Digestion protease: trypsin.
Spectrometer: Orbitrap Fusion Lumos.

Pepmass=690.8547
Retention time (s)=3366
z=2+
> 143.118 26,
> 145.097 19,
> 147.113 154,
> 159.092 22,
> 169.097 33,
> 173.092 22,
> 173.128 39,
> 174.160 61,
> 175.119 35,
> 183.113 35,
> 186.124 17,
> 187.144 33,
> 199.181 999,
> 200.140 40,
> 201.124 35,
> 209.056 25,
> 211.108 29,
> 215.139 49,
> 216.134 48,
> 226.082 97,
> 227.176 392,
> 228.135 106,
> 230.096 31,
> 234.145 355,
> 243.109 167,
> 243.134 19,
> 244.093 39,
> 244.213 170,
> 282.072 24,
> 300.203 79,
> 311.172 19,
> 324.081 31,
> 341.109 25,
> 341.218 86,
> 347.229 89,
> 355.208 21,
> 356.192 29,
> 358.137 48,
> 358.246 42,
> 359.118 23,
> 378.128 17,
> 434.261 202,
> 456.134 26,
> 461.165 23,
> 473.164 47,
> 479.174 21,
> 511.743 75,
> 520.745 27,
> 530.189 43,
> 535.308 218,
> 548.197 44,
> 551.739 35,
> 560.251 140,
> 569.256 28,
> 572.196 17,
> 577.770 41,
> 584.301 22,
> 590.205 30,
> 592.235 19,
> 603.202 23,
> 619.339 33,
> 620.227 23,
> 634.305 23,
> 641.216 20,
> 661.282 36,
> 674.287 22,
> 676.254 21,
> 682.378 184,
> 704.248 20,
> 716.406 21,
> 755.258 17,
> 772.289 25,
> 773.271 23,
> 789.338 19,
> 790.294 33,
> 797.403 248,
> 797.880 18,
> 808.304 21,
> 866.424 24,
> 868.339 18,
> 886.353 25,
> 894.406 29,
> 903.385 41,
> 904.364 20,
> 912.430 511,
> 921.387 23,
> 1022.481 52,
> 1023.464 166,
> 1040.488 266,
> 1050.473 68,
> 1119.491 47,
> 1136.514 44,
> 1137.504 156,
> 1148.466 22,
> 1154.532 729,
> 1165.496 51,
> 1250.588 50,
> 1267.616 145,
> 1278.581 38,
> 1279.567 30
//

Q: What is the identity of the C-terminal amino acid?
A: Lysine (K).

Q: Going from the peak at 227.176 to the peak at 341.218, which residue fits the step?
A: The gap is 114.042, which matches asparagine (N), residue mass 114.043.

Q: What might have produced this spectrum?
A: {"ILNQDDFTSISK": 0.99}

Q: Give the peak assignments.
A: 147.113 [y1] | 234.145 [y2] | 347.229 [y3] | 434.261 [y4] | 535.308 [y5] | 682.378 [y6] | 797.403 [y7] | 912.430 [y8] | 1040.488 [y9] | 520.745 [y9^2] | 1154.532 [y10] | 577.770 [y10^2] | 1267.616 [y11] | 227.176 [b2] | 341.218 [b3] | 584.301 [b5] | 216.134 [y2-H2O] | 1022.481 [y9-H2O] | 1023.464 [y9-NH3] | 511.743 [y9-H2O^2] | 1136.514 [y10-H2O] | 1137.504 [y10-NH3] | 569.256 [y10-NH3^2] | 1250.588 [y11-NH3] | 199.181 [a2] | 173.128 [SI-CO internal] | 183.113 [SI-H2O internal] | 200.140 [LN-CO internal] | 201.124 [SI internal] | 228.135 [LN internal] | 243.109 [NQ internal] | 244.093 [QD internal] | 356.192 [LNQ internal] | 358.137 [NQD internal] | 359.118 [QDD internal] | 378.128 [DDF internal] | 473.164 [NQDD internal] | 479.174 [DDFT internal]

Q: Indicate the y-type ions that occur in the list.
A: y1, y2, y3, y4, y5, y6, y7, y8, y9, y10 and y11.

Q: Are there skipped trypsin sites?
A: None present.

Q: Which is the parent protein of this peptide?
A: Uncharacterized protein (EHI_044360, C4M783), residues 152 to 163.

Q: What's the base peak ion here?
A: It is a2 at m/z 199.181: the first 2 residues (IL), charge 1+, minus CO.